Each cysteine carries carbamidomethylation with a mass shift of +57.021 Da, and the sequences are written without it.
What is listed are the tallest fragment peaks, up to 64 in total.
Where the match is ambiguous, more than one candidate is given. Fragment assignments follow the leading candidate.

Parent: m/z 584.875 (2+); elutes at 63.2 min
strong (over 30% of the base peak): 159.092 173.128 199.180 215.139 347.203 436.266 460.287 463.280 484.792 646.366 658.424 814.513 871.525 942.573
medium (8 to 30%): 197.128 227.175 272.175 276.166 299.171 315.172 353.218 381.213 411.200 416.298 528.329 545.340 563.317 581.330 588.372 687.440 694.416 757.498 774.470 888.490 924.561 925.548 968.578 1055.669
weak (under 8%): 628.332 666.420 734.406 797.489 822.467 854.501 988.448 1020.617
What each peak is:
* 416.30 = y3 +KIR
* 545.34 = y4 +E
* 658.42 = y5 +L
* 757.50 = y6 +V
* 814.51 = y7 +G
* 942.57 = y8 +Q
* 528.33 = y9(2+) +L
* 227.18 = b2 +IL
* 797.49 = y7-17
* 924.56 = y8-18
* 925.55 = y8-17
* 463.28 = y8-17(2+)
* 199.18 = a2
* 299.17 = int(LQG)
Best hit: ILQGVLEKIR (confident)
Explained intensity: 39%
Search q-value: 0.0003
Probable co-eluting peptide: TVPPSVSLLQK [z=2] - b6 581.33, y5 588.37, y6 687.44, y7 774.47, y8 871.53, y9 968.58

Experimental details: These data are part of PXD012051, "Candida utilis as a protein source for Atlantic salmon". Sampled organism(s): Salmo salar. Recorded for this sample: material: blood plasma. Peptides were generated by digestion with trypsin. The measurements were made on Q Exactive.